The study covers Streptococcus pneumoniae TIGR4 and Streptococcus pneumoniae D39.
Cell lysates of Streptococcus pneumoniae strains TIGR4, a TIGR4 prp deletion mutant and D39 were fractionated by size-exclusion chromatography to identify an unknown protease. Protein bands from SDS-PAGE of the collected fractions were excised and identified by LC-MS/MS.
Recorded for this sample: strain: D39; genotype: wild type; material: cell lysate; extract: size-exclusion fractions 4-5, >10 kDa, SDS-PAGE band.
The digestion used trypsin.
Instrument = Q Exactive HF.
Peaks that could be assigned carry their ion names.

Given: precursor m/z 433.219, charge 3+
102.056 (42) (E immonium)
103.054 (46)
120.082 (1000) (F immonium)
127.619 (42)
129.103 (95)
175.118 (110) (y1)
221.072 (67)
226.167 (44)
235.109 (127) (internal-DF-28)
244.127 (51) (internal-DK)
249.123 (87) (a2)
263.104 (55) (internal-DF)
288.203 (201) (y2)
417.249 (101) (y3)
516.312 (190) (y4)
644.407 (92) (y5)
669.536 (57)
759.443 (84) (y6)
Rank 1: FEDFDKVEIR, 0.99
Modifications: none; Molecular formula: C59H88N14O19; Monoisotopic mass: 1296.6350 Da; Share of listed intensity explained: 86%; Backbone bonds with an ion: 6 of 9; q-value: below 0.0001; Species: Streptococcus pneumoniae; Precursor neutral mass: 1296.635 Da